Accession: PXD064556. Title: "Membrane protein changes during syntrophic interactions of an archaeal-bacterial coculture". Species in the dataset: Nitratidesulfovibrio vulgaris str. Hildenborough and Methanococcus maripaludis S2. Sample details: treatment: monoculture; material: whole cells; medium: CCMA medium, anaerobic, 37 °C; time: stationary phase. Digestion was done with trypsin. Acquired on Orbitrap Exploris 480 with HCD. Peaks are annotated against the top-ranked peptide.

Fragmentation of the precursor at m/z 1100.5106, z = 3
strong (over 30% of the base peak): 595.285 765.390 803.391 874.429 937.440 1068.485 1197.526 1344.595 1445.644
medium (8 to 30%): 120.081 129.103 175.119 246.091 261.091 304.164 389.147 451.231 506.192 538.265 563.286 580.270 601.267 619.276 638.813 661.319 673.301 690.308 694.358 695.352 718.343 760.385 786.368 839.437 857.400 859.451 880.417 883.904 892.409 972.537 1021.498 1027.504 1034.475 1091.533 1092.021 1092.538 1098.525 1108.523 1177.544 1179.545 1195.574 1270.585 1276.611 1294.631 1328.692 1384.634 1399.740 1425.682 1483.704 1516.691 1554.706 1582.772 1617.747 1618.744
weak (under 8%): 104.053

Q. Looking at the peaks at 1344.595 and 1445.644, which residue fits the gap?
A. Taking the difference yields 101.049, in agreement with threonine (T), residue mass 101.048.

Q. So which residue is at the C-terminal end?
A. R (arginine).

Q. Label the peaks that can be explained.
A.
175.119,y(1)+
304.164,y(2)+
451.231,y(3)+
538.265,y(4)+
595.285,y(5)+
694.358,y(6)+
765.390,y(7)+
880.417,y(8)+
937.440,y(9)+
1068.485,y(10)+
1197.526,y(11)+
1344.595,y(12)+
1445.644,y(13)+
1516.691,y(14)+
1617.747,y(15)+
619.276,b(5)+
690.308,b(6)+
803.391,b(7)+
874.429,b(8)+
1021.498,b(9)+
1108.523,b(10)+
1195.574,b(11)+
1294.631,b(12)+
1425.682,b(13)+
1554.706,b(14)+
892.409,b(16)++
601.267,b(5)-H2O+
786.368,b(7)-NH3+
857.400,b(8)-NH3+
1177.544,b(11)-H2O+
1276.611,b(12)-H2O+
638.813,b(12)-H2O++
883.904,b(16)-NH3++
246.091,internal NM
261.091,internal ME
104.053,immonium M
120.081,immonium F
1618.744,y(15)+ isotope

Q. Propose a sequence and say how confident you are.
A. KNMMNAIAFSSVMEQTATFEMGDAVGSFER
Probability: 99%
Apparently also in the isolation window: MTSGEIVVNGDAGMYIGVEMK [z=2] - b(5)+ 506.192, y(5)+ 563.286, b(7)+ 718.343, y(7)+ 839.437, y(9)+ 1027.504, y(12)+ 1270.585, y(13)+ 1384.634, y(14)+ 1483.704, y(15)+ 1582.772